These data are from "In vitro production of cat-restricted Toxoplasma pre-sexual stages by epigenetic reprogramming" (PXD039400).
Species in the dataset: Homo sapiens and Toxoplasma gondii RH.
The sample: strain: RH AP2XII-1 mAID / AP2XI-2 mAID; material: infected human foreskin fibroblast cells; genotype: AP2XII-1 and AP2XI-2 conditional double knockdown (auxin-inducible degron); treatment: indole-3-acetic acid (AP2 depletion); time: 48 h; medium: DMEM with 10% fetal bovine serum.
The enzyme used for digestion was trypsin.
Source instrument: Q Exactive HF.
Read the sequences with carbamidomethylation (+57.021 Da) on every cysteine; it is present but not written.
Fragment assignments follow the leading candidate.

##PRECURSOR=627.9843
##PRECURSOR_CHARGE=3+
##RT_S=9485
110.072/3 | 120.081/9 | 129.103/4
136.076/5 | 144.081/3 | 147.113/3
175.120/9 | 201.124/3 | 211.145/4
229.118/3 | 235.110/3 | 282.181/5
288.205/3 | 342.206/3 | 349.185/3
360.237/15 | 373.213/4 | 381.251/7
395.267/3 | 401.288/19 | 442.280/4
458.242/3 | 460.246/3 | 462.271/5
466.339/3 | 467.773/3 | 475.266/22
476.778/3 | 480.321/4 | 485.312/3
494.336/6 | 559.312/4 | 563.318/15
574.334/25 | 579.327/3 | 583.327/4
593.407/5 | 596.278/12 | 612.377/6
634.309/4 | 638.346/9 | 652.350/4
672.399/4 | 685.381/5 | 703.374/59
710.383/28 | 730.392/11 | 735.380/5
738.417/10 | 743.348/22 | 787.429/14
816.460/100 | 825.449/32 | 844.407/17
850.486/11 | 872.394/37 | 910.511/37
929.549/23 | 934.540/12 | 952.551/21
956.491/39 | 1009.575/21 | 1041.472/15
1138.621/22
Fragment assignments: 110.072 (immonium H); 120.081 (immonium F); 175.120 (y1); 349.185 (y3); 462.271 (y4); 563.318 (y5); 638.346 (y11++); 710.383 (y6); 730.392 (y13++); 910.511 (y8); 1009.575 (y9); 1041.472 (b10-H2O); 1138.621 (y10)
Proposed sequence: TSFSPSHEVSIFTLSSR
Confidence: confident
Precursor mass error: +2.2 ppm
Protein: WD domain, G-beta repeat-containing protein (BN1205_100150, B6K9H0)
Residues: 1124-1140
Protein's organism: Toxoplasma gondii
Order not fixed by the main ion series: T1-S4, P5-S6, S10-I11